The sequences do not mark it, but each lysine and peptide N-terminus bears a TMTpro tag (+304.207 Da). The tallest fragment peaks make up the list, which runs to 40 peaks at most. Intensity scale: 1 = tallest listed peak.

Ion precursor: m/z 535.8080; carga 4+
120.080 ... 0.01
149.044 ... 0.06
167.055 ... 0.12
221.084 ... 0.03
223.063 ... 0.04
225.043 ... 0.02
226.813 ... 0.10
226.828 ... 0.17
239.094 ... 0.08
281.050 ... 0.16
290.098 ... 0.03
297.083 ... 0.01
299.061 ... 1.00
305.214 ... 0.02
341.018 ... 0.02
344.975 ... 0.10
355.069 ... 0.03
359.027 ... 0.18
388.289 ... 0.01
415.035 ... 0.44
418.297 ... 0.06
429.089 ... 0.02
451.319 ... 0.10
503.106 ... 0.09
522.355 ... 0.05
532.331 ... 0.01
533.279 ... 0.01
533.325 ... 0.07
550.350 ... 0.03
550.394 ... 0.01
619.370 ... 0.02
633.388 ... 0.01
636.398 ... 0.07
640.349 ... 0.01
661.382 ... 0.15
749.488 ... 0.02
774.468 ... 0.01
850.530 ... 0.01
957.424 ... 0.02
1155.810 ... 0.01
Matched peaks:
305.214 → cleaved tag
418.297 → b1
451.319 → y1
522.355 → y2
533.325 → b2
619.370 → y3-17
633.388 → a3
636.398 → y3
661.382 → b3
749.488 → y4
774.468 → b4
850.530 → y5
Best hit: IDQLSSDVQTLNAK 0.99
Elemental formula: C80[13C]14H160N20[15N]4O31 | Bond coverage: 9 of 13 | Neutral mass: 2139.203 Da | Order taken from the database: S5-Q9

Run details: Protease: trypsin. MS/MS acquired on Orbitrap Fusion Lumos.